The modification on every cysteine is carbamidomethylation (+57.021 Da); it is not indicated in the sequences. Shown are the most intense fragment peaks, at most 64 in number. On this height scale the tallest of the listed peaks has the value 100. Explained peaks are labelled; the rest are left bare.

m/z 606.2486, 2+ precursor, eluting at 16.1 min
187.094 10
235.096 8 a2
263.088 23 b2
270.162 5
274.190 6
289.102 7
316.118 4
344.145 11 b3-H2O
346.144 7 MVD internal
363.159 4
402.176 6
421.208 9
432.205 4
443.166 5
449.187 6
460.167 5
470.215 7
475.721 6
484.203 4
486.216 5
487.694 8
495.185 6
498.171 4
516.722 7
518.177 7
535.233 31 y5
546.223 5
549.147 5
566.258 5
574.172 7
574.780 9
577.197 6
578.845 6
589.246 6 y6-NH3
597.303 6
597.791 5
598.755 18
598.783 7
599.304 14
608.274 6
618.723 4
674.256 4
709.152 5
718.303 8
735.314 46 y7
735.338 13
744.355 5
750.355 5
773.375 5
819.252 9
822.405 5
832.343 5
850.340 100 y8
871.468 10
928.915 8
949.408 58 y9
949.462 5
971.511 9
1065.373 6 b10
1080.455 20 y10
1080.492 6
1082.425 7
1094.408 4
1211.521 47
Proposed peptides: {"MMVDEAGSDEK": 0.99}
PTMs: none
Elemental formula: C47H78N12O21S2
Precursor error: -1.6 ppm
Cleavages seen: 6 of 10
Neutral mass: 1210.483 Da
Peptide ends: one end was not made by the enzyme

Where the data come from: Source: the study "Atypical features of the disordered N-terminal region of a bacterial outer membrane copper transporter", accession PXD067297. Taxon: Caulobacter vibrioides NA1000. The sample: strain: NA1000; medium: PYE. Digestion of the proteins employed trypsin. Measured on timsTOF Pro.